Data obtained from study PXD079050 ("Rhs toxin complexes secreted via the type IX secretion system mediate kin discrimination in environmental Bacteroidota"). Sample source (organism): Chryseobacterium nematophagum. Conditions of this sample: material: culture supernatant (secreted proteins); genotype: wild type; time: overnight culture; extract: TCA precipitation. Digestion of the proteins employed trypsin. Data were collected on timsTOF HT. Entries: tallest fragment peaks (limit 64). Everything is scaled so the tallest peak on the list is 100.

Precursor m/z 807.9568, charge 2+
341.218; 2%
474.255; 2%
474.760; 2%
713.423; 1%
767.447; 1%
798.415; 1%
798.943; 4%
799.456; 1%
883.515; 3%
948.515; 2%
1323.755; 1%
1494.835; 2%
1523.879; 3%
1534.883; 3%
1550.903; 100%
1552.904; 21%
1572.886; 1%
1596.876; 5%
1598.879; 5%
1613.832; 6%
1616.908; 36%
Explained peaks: 474.255 is y8²⁺, 341.218 is b3 +NII, 883.515 is y8-CH4SO, 798.415 is b7-NH3, 798.943 is precursor-H2O²⁺, 799.456 is precursor-NH3²⁺, 474.760 is y8²⁺ iso1
Call: NIIVLDM[Oxidation]AGREVLR
Assignment confidence: possible